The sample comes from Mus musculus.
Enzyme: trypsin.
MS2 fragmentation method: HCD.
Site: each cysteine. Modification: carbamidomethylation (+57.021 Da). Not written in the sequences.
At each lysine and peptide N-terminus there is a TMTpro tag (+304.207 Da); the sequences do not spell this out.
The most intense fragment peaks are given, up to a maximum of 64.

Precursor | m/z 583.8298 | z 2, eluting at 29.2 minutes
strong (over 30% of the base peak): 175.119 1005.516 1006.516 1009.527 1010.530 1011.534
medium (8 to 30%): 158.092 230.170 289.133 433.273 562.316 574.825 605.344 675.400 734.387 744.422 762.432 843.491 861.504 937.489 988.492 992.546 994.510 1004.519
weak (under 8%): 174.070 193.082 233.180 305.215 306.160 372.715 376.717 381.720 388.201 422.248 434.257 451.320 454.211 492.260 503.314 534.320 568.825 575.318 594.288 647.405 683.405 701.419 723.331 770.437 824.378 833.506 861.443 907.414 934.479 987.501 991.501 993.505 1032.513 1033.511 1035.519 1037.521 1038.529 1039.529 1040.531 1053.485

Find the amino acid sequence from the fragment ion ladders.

In neutral form, the 2+ precursor at m/z 583.8298 has a mass of 1165.645 Da.

y ladder as read from the C-terminus, with water plus a proton (19.018) as the base:
y1 175.119: +156.101 = R
y2 306.160: +131.041 = M
y4 492.260: +186.100 = perhaps S + V (order unknown)
y5 605.344: +113.084 = L/I
Beyond the last y ion, up to the whole peptide (MH+): 561.31 = perhaps A + W, or C(+57.02) + P, or E + Q, after taking off the terminal +304.21 (order unknown)

Here is the b series, read from the N-terminus and starting from a proton (1.007):
b1 434.257: +433.250 = E with the terminal +304.21
b2 562.316: +128.059 = Q
b3 675.400: +113.084 = L/I
b4 762.432: +87.032 = S
b5 861.504: +99.072 = V
b6 992.546: +131.042 = M
From: last b ion; to: whole peptide (MH+ - H2O); difference: 156.10 = R

Answer: the peptide is EQLSVMR, with calculated mass 1165.645 Da. The steps do not tell L from I, so the letters chosen there are not shown by the ladders.

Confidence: near certain, 99%
What each peak is: 158.09 [y1-NH3], 175.12 [y1], 289.13 [y2-NH3], 305.22 [whole tag], 306.16 [y2], 388.20 [y3-NH3], 434.26 [b1], 492.26 [y4], 534.32 [a2], 562.32 [b2], 574.83 [p-H2O++], 575.32 [p-NH3++], 605.34 [y5], 647.41 [a3], 675.40 [b3], 744.42 [b4-H2O], 762.43 [b4], 833.51 [a5], 843.49 [b5-H2O], 861.50 [b5], 992.55 [b6]